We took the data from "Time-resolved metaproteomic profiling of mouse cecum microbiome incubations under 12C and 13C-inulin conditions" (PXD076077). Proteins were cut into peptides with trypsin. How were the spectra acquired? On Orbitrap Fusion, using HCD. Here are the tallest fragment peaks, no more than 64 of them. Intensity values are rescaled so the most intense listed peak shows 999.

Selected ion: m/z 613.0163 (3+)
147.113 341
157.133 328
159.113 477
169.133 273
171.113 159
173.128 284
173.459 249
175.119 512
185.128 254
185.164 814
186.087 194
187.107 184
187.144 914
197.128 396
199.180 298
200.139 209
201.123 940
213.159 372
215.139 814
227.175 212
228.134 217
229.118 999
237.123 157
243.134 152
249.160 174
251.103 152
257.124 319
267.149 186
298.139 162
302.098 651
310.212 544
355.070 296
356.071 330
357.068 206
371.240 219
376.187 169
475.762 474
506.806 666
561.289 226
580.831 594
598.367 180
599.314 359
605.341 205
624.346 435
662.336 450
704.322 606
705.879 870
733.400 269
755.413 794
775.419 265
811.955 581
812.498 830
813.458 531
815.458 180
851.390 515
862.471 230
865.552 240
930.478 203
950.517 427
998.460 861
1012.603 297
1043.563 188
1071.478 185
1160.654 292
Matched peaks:
y1 +R 175.12
y3 +PV 371.24
y5 +NI 598.37
y8 +GTG 813.46
y9 +H 950.52
y9^2 475.76
y11 +PL 1160.65
y11^2 580.83
y12^2 +S 624.35
y13^2 +Y 705.88
y14^2 +V 755.41
y15^2 +I 811.96
y16^2 +T 862.47
b2 +LT 215.14
b2-H2O 197.13
b3-H2O 310.21
a2 187.14
Likeliest peptide: LTIVYSPLHGTGNIPVR
Chance of being right: 99%
Matched intensity: 35%
Observed mass: 1836.027 Da